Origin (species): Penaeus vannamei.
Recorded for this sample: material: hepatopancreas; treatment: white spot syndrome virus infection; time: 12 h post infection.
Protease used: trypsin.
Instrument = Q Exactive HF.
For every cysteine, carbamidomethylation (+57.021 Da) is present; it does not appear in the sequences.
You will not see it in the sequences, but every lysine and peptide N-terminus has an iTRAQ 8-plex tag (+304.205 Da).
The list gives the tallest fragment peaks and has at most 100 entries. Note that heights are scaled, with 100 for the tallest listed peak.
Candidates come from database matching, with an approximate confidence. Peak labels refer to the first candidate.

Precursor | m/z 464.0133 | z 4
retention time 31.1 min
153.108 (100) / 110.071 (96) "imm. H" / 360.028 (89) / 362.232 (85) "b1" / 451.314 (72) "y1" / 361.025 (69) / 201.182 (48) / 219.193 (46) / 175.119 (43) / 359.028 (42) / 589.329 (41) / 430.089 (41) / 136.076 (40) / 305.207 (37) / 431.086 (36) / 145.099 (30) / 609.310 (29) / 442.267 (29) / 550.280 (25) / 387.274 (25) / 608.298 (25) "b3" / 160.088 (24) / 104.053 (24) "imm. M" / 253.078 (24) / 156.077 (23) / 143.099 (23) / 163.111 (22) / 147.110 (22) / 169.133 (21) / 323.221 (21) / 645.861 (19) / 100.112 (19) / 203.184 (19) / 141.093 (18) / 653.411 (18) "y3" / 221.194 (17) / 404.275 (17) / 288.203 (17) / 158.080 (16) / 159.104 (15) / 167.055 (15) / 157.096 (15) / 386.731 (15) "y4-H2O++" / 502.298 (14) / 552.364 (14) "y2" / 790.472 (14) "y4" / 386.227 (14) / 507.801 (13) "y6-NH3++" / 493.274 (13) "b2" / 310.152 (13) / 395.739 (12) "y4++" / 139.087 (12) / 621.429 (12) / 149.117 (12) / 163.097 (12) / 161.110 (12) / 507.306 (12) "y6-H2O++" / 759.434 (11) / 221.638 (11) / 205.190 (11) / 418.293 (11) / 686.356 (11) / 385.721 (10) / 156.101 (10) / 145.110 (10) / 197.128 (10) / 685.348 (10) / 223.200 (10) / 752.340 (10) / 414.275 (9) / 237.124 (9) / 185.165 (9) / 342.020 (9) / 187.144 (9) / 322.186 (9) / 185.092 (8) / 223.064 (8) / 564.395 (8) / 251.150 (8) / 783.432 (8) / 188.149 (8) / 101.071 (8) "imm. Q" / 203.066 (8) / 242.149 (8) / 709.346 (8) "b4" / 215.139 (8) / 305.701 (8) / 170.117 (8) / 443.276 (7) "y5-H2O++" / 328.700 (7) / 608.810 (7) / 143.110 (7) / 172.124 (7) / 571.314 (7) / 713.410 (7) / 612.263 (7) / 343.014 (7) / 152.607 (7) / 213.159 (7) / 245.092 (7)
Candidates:
* GMDTIQIHTTK, probability 99%
PTMs: only the fixed ones
Error: -5.2 ppm
Intensity explained: 22%
Bonds covered: 8 of 10
Stretches of unproven order: I5-I7